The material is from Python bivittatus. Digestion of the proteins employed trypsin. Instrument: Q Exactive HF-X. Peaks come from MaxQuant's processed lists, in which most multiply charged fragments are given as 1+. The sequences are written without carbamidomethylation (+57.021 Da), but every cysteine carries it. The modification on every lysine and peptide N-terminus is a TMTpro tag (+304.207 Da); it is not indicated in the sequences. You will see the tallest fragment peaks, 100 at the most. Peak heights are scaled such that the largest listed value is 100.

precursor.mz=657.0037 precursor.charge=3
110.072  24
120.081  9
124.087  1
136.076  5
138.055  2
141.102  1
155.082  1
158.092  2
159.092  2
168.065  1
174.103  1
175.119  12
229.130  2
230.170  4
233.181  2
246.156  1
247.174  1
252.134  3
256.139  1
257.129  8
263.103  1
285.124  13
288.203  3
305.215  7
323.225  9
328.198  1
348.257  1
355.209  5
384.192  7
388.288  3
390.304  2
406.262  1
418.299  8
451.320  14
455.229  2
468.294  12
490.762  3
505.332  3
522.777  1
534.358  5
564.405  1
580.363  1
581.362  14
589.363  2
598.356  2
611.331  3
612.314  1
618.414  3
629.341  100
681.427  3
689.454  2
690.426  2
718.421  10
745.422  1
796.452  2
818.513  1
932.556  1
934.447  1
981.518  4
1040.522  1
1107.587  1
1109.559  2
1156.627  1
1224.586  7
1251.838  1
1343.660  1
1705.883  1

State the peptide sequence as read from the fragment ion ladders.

The precursor m/z of 657.0037 at charge 3+ translates to a neutral mass of 1967.989 Da.

Here is the y series, read from the C-terminus and starting from water plus a proton (19.018):
y1 451.320: +432.302 = K(+304.21)
y2 598.356: +147.036 = M(+15.99)
y3 745.422: +147.066 = F
Step from the final y ion to the whole peptide (MH+): 1223.57 = an unresolved gap

b series from the N-terminal end, starting value H+ (1.007):
b1 418.299: +417.292 = L/I with the terminal +304.21
b2 581.362: +163.063 = Y
b3 718.421: +137.059 = H
b ion 1109.559: +391.138 = an unresolved gap
b ion 1224.586: +115.027 = D
From the final b ion to the whole peptide (MH+ minus water): 726.40 = an unresolved gap

Result: LYH[391.138 Da]DFM[+15.9949]K, incomplete where a mass is shown. L stands for leucine or isoleucine, which have the same mass.

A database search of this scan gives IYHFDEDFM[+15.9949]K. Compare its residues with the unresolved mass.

391.138 = FDE (calculated 391.138)
The whole peptide comes to 1967.995 Da, against 1967.989 measured.

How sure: 99%
Marked peaks:
- 451.320: y1
- 598.356: y2
- 745.422: y3
- 418.299: b1
- 581.362: b2
- 718.421: b3
- 490.762: b5^2+
- 1109.559: b6
- 1224.586: b7
- 534.358: y2-64
- 681.427: y3-64
- 796.452: y4-64
- 1040.522: y6-64
- 390.304: a1
- 690.426: a3
- 110.072: H immonium
- 120.081: F immonium
- 136.076: Y immonium
- 305.215: tag ion